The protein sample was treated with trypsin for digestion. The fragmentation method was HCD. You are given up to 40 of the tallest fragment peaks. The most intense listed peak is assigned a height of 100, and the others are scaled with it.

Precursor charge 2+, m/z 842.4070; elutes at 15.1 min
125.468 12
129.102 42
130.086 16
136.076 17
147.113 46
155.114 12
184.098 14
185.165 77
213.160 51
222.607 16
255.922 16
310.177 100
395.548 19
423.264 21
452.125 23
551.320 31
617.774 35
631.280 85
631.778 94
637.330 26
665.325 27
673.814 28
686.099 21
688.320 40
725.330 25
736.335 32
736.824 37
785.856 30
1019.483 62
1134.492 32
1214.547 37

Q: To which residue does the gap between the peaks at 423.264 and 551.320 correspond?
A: The peaks are 128.056 apart, matching glutamine (Q) with residue mass 128.059.

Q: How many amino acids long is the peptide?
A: Number of residues: 14.

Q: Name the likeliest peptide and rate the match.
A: LVEEGHSEHDQIYK
Confidence: confident

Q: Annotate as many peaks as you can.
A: 147.113 y1, 310.177 y2, 423.264 y3, 551.320 y4, 1019.483 y8, 736.335 y12 2+, 785.856 y13 2+, 213.160 b2, 665.325 b6, 631.280 b11 2+, 129.102 y1-H2O, 130.086 y1-NH3, 185.165 a2, 637.330 a6, 136.076 Imm-Y, 631.778 b11 2+ 13C

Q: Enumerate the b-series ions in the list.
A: b2, b6 and b11.

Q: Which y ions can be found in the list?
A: y1, y2, y3, y4, y8, y12 and y13.

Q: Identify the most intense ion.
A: That peak, m/z 310.177, is y2: the last 2 residues (YK), charge 1+.